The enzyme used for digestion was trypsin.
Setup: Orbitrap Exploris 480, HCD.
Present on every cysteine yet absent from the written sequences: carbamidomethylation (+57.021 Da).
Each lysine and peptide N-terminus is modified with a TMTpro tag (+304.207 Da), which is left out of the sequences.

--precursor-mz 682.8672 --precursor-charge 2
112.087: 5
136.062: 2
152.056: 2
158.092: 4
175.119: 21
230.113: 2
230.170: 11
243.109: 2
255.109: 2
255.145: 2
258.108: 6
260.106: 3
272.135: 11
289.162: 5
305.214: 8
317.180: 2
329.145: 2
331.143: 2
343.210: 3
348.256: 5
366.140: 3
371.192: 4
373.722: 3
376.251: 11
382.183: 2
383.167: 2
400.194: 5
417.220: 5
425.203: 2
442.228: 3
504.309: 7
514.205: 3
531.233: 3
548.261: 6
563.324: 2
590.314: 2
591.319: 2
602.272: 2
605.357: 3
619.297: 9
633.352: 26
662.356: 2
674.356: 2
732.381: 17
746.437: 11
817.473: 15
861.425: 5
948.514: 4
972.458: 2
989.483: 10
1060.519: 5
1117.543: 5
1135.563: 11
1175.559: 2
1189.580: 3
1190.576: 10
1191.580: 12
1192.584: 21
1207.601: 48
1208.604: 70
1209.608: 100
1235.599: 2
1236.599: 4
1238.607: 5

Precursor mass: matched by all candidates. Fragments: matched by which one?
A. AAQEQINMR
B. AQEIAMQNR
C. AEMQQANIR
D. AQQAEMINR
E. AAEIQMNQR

B

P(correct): 99%
Assigned peaks: [(112.087, "immonium R-NH3"), (158.092, "y1-NH3"), (175.119, "y1"), (272.135, "y2-NH3"), (289.162, "y2"), (305.214, "intact tag"), (331.143, "AMQ internal"), (348.256, "a1"), (371.192, "QEI internal"), (376.251, "b1"), (400.194, "y3-NH3"), (417.220, "y3"), (442.228, "QEIA internal"), (504.309, "b2"), (531.233, "y4-NH3"), (548.261, "y4"), (602.272, "y5-NH3"), (605.357, "a3"), (619.297, "y5"), (633.352, "b3"), (674.356, "precursor-NH3²⁺"), (732.381, "y6"), (746.437, "b4"), (817.473, "b5"), (861.425, "y7"), (948.514, "b6"), (972.458, "y8-NH3"), (989.483, "y8")]